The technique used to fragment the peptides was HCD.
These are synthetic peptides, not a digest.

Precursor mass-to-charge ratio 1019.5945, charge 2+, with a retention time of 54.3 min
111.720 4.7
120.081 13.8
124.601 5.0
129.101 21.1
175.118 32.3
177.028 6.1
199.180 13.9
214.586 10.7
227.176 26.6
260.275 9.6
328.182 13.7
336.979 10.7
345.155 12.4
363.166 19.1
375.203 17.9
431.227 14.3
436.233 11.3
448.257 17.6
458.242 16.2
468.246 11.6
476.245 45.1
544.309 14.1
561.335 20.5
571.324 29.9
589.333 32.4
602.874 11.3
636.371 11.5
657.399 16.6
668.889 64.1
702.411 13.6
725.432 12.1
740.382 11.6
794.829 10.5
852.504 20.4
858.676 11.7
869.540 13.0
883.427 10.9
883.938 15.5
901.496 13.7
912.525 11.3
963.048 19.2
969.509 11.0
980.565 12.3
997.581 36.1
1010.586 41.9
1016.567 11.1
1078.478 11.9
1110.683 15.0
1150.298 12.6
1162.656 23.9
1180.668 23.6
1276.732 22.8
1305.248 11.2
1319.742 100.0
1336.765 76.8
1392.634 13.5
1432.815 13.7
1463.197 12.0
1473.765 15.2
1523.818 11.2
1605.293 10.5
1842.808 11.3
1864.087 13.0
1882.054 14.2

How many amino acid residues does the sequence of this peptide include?
Its length is 19 residues.

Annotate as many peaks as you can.
imm F	120.081
y1	175.118
int. LL-CO	199.180
int. LL	227.176
int. TGGF	363.166
int. GGFL	375.203
a5	448.257
b5-H2O	458.242
int. PELQ	468.246
b5	476.245
a6	561.335
b6-H2O	571.324
b6	589.333
y12++	668.889
b7	702.411
y13++	725.432
y8-NH3	852.504
y8	869.540
y17++	912.525
y18++	963.048
y9-NH3	980.565
y9	997.581
precursor-H2O++	1010.586
y10	1110.683
y12-NH3	1319.742
y12	1336.765
b14-H2O	1432.815
b18	1864.087

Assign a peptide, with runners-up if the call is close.
ITGGFLLPELQPLAGSLRR
Conf.: secure

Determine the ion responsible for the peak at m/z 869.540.
For m/z 869.540, the assignment is y8: the last 8 residues (PLAGSLRR), charge 1+.

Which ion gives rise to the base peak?
The peak at m/z 1319.742 belongs to y12-NH3, i.e. the last 12 residues (PELQPLAGSLRR), charge 1+ after loss of ammonia.

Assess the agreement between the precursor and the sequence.
The calculated value is m/z 1019.5940, and the resulting error is +0.5 ppm.

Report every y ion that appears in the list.
y1, y8, y9, y10, y12, y13, y17 and y18.